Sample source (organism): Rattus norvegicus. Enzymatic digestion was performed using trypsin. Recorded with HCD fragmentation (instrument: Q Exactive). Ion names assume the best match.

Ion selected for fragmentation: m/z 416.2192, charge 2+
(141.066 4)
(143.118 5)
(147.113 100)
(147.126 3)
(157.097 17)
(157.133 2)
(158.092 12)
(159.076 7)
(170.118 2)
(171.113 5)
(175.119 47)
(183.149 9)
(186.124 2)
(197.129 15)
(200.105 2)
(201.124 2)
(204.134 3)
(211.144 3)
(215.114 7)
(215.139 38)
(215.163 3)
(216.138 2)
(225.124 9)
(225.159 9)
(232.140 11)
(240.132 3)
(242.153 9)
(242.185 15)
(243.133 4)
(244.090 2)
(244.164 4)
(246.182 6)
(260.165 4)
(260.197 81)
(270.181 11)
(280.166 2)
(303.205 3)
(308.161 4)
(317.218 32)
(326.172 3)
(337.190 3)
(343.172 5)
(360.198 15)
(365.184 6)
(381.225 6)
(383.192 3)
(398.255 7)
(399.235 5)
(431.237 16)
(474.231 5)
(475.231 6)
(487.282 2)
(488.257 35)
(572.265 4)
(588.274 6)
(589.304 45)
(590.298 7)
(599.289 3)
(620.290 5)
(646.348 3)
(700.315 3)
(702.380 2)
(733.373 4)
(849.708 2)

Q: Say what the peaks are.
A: 175.119: y1 +R, 232.140: y2 +G, 360.198: y3 +Q, 431.237: y4 +A, 488.257: y5 +G, 589.304: y6 +T, 702.380: y7 +L, 243.133: b2 +EL, 158.092: y1-NH3, 215.114: y2-NH3, 343.172: y3-NH3, 225.124: b2-H2O, 326.172: b3-H2O, 383.192: b4-H2O, 215.139: a2

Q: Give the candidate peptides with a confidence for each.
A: ELTGAQGR - 99%

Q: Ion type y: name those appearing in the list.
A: y1, y2, y3, y4, y5, y6 and y7.